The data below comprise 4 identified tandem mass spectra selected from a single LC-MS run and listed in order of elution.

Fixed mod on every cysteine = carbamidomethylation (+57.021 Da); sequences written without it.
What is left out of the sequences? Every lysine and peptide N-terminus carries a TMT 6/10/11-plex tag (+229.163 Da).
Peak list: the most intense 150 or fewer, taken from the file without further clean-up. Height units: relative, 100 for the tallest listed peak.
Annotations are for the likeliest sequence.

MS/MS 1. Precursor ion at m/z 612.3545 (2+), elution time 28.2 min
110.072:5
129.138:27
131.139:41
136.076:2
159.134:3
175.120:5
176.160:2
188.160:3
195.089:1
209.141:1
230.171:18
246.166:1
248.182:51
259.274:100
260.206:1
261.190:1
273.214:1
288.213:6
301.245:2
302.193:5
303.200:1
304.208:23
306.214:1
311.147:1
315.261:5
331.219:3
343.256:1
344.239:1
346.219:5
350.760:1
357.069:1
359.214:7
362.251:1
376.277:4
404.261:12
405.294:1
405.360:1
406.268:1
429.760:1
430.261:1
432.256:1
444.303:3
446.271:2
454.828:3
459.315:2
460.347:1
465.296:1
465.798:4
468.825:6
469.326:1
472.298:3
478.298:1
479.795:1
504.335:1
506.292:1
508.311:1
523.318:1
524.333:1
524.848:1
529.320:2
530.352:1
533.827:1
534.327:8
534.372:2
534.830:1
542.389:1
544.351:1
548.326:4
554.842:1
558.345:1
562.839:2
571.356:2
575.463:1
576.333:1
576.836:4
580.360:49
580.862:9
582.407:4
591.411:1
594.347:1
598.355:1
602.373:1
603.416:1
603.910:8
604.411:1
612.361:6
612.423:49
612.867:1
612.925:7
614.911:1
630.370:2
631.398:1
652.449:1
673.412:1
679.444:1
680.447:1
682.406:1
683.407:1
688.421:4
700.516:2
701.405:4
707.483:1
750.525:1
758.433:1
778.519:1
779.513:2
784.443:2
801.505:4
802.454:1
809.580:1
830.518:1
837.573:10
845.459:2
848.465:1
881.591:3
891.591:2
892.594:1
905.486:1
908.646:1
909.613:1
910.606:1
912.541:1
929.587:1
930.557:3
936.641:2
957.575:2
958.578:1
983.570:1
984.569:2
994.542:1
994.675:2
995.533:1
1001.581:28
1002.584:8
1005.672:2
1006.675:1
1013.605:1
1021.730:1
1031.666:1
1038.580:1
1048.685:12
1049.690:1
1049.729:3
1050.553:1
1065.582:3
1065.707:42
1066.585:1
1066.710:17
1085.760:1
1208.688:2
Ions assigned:
129.138,tag reporter
131.139,tag reporter
230.171,whole tag
331.219,a1
359.214,b1
376.277,y1
444.303,a2
459.315,y2-CH4SO
472.298,b2
506.292,y2-NH3
523.318,y2
529.320,b3
530.352,y3-CH4SO
580.360,precursor-CH4SO++
580.862,precursor-CH4SO++ iso1
594.347,y3
602.373,a4
612.361,precursor++
612.867,precursor++ iso1
630.370,b4
631.398,y4-CH4SO
673.412,a5
688.421,y5-CH4SO
701.405,b5
784.443,b6-CH4SO
801.505,y6-CH4SO
Proposed sequence: ELGTAM[+15.9949]K
Est. probability: 90%
Monoisotopic mass: 1222.6997 Da
Observed mass: 1222.694 Da

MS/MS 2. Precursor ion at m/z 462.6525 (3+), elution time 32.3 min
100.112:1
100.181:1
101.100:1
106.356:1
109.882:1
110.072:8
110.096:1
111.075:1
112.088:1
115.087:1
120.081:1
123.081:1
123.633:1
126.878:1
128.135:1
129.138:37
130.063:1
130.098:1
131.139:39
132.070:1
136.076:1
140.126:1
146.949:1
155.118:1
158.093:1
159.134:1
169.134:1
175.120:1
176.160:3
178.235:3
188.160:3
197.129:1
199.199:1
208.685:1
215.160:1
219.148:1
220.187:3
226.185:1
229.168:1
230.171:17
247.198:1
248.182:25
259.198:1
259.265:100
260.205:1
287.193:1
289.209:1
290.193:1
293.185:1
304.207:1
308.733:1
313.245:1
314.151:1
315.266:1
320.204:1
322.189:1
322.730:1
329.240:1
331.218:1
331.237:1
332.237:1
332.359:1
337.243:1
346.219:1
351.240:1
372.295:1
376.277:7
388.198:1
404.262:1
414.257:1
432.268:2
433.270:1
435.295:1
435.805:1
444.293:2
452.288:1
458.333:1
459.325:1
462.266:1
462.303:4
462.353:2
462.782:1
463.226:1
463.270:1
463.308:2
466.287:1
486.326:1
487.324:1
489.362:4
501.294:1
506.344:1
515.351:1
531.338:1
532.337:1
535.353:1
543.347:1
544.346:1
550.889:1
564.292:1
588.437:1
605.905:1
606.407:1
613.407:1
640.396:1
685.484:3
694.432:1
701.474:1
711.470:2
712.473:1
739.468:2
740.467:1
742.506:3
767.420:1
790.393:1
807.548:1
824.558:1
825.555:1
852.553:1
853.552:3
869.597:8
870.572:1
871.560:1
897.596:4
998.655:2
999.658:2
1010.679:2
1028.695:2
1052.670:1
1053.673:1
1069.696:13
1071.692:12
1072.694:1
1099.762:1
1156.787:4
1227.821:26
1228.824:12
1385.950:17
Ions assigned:
128.135,tag reporter
129.138,tag reporter
131.139,tag reporter
229.168,y4+++
230.171,whole tag
259.198,a1
287.193,b1
322.730,b2++
351.240,b3++
376.277,y1
489.362,y2
588.437,y3
685.484,y4
701.474,b3
742.506,y5
869.597,a5
897.596,b5
1010.679,b6
1099.762,y6
1385.950,precursor
Proposed sequence: GKGPVLK
Est. probability: 90%
Monoisotopic mass: 1384.9375 Da
Observed mass: 1384.936 Da

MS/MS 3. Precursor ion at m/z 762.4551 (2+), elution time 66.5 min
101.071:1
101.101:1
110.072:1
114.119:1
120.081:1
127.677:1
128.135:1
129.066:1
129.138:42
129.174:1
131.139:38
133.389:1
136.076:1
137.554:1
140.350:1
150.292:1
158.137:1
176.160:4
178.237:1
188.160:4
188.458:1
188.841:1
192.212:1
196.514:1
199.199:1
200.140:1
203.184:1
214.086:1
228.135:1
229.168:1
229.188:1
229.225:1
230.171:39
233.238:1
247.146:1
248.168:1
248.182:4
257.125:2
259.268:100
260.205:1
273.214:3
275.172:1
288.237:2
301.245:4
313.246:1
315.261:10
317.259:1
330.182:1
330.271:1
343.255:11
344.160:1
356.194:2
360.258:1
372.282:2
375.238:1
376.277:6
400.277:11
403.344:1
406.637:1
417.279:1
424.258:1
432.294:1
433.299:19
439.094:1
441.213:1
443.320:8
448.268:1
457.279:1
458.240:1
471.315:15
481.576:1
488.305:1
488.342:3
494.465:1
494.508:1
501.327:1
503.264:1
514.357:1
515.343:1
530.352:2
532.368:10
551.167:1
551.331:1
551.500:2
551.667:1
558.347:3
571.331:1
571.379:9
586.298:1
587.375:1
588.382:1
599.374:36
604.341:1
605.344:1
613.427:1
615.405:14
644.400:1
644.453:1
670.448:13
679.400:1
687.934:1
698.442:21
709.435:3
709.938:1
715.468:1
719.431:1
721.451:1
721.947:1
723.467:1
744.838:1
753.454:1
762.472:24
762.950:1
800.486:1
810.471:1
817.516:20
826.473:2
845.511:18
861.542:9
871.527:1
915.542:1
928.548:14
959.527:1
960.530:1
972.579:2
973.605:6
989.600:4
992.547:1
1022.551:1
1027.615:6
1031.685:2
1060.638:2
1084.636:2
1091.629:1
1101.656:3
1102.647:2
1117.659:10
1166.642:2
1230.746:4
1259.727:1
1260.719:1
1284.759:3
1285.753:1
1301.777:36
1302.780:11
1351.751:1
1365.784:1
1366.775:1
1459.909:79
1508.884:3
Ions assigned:
101.071,immonium Q
120.081,immonium F
128.135,tag reporter
129.138,tag reporter
131.139,tag reporter
230.171,whole tag
257.125,int(GAQ)
315.261,a1
343.255,b1
356.194,int(GAQV)
372.282,a2
376.277,y1
400.277,b2
433.299,y2
443.320,a3
471.315,b3
514.357,y3-H2O
515.343,y3-NH3
532.368,y3
571.379,a4
599.374,b4
615.405,y4-CH4SO
670.448,a5
679.400,y4
698.442,b5
753.454,precursor-H2O++
762.472,y5-CH4SO
817.516,a6
826.473,y5
845.511,b6
861.542,y6-CH4SO
928.548,b7-CH4SO
989.600,y7-CH4SO
992.547,b7
1027.615,b8-CH4SO
1060.638,y8-CH4SO
1084.636,b9-CH4SO
1117.659,y9-CH4SO
Proposed sequence: LGAQVFM[+15.9949]VGK
Est. probability: 99%
Monoisotopic mass: 1522.8947 Da
Observed mass: 1522.896 Da

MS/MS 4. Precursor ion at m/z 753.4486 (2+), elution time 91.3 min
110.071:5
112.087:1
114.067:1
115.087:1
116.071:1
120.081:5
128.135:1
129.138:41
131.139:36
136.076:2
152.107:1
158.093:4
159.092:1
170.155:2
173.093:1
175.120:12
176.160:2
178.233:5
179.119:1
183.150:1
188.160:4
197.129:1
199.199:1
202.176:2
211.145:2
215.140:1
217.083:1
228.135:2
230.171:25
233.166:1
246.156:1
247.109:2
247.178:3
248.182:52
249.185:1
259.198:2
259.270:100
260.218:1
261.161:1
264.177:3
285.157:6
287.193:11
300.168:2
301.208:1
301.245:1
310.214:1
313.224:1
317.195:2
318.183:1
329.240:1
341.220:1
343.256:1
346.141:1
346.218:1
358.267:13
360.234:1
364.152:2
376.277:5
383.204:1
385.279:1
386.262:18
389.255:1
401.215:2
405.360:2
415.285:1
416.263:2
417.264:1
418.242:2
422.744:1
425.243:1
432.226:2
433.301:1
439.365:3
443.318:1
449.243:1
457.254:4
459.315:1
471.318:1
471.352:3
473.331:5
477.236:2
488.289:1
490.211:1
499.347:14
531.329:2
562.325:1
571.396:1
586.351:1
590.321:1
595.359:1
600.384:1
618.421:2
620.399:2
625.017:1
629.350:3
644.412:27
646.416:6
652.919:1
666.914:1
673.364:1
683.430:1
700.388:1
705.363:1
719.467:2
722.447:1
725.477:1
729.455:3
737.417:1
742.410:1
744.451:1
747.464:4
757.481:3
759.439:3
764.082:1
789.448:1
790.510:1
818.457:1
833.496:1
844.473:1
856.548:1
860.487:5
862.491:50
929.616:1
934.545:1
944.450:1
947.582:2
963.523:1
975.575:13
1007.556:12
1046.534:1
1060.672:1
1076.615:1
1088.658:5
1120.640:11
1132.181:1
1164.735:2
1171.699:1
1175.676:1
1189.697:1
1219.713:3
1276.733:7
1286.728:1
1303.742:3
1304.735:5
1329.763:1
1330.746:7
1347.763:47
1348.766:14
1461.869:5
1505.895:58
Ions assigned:
112.087,immonium R-NH3
120.081,immonium F
128.135,tag reporter
129.138,tag reporter
131.139,tag reporter
158.093,y1-NH3
175.120,y1
230.171,whole tag
246.156,y2
259.198,a1
287.193,b1
300.168,y3-NH3
317.195,y3
346.141,int(FTD-H2O)
358.267,a2
364.152,int(FTD)
386.262,b2
401.215,y4-NH3
418.242,y4
471.352,a3
477.236,int(IFTD)
499.347,b3
531.329,y5
618.421,a4
644.412,y6
646.416,b4
719.467,a5
729.455,b5-H2O
742.410,y7-NH3
744.451,precursor-H2O++
747.464,b5
759.439,y7
844.473,b6-H2O
860.487,y8
862.491,b6
947.582,a7
975.575,b7
1007.556,y9
1060.672,a8
1088.658,b8
1120.640,y10
1171.699,b9-H2O
1219.713,y11
1505.895,precursor
Proposed sequence: GVIFTDILTAAR
Est. probability: 99%
Monoisotopic mass: 1504.8816 Da
Observed mass: 1504.883 Da

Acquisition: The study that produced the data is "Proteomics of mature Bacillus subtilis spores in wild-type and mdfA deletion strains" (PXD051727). Taxon: Bacillus subtilis PY79. Conditions of this sample: strain: PY79; material: mature spores; extract: high pH reversed-phase peptide fraction; fraction: 8. Digested with trypsin. Analysis was carried out on Orbitrap Fusion.